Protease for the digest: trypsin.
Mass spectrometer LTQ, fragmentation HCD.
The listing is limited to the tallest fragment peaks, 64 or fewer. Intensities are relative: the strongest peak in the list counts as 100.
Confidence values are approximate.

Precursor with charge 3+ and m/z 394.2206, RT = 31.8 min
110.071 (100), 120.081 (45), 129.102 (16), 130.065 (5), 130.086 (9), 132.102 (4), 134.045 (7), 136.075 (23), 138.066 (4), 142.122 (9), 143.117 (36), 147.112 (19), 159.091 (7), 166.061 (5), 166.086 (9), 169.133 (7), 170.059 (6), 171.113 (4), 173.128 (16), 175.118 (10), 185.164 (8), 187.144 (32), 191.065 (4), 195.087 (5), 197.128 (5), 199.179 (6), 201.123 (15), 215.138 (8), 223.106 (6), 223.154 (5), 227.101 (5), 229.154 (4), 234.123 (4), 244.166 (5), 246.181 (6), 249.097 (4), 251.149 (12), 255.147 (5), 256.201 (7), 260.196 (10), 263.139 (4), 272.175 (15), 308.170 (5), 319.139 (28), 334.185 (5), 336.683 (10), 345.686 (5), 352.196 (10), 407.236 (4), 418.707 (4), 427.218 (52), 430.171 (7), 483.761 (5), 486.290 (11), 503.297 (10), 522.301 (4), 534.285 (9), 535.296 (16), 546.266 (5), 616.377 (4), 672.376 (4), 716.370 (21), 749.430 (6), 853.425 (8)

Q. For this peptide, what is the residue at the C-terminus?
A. That is tyrosine (Y).

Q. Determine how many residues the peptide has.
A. 10 residues.

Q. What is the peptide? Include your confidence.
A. LTLHGLVQHY
Conf.: 0.99

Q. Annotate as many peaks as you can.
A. 319.14 [y2]; 546.27 [y4]; 716.37 [y6]; 853.43 [y7]; 427.22 [y7^2]; 483.76 [y8^2]; 534.29 [y9^2]; 215.14 [b2]; 522.30 [b5]; 430.17 [y3-NH3]; 418.71 [y7-NH3^2]; 197.13 [b2-H2O]; 187.14 [a2]; 143.12 [internal-GL-CO]; 171.11 [internal-GL]; 195.09 [internal-HG]; 223.15 [internal-LH-CO]; 251.15 [internal-LH]; 308.17 [internal-LHG]; 334.19 [internal-TLH-H2O]; 352.20 [internal-TLH]; 407.24 [internal-HGLV]; 110.07 [imm. H]; 136.08 [imm. Y]